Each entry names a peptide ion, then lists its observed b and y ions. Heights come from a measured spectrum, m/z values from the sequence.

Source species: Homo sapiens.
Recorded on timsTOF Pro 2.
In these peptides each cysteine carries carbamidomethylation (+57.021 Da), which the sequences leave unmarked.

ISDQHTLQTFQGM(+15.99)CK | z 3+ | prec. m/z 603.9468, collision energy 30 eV
444.191 100 y(7) 2+
511.200 20 y(4)
512.757 74 b(9) 2+
581.268 54 b(5)
639.259 88 y(5)
682.315 31 b(6)
786.327 55 y(6)
832.364 62 b(14) 2+
848.875 31 y(14) 2+
887.375 63 y(7)

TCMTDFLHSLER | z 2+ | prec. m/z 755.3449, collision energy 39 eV
262.086 22 b(2)
504.278 80 y(4)
609.201 47 b(5)
641.337 100 y(5)
754.421 56 y(6)
756.269 57 b(6)
901.489 31 y(7)
1006.412 71 b(8)
1016.516 44 y(8)
1117.564 10 y(9)
1248.604 30 y(10)

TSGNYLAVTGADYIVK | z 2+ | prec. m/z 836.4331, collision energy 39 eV
523.215 35 b(5)
765.414 39 y(7)
866.462 100 y(8)
965.530 35 y(9)
1036.567 44 y(10)
1149.651 23 y(11)

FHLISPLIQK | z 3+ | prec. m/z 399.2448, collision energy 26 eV
348.197 100 b(6) 2+
388.255 54 y(3)
398.219 52 b(3)
501.340 84 y(4)
511.303 80 b(4)
598.335 40 b(5)
598.392 59 y(5)

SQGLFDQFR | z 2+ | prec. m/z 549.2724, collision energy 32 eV
322.187 84 y(2)
386.203 59 b(4)
450.246 76 y(3)
533.272 63 b(5)
565.273 42 y(4)
712.341 100 y(5)
825.425 37 y(6)
882.447 95 y(7)

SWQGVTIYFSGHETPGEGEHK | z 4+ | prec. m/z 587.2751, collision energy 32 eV
284.172 91 y(2)
377.180 68 y(7) 2+
558.267 57 b(5)
560.755 100 y(10) 2+
589.265 92 y(11) 2+
632.781 20 y(12) 2+
659.315 70 b(6)
682.325 63 b(12) 2+
753.353 40 y(7)
787.847 45 y(14) 2+
797.370 20 b(14) 2+
854.400 69 y(8)
894.913 82 y(16) 2+
935.462 38 b(8)
983.443 40 y(9)
1120.502 40 y(10)

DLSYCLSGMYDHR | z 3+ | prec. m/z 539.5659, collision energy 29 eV
229.118 67 b(2)
312.178 74 y(2)
361.158 63 y(5) 2+
427.205 64 y(3)
433.185 69 y(7) 2+
489.727 26 y(8) 2+
569.742 67 y(9) 2+
590.268 52 y(4)
651.274 43 y(10) 2+
694.790 100 y(11) 2+
721.309 41 y(5)
752.328 31 b(6)
778.330 12 y(6)
865.362 99 y(7)
978.446 37 y(8)
1138.477 35 y(9)

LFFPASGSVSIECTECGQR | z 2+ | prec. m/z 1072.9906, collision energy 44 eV
520.230 58 y(4)
663.350 100 b(6)
750.320 16 y(6)
807.404 56 b(8)
1152.477 38 y(9)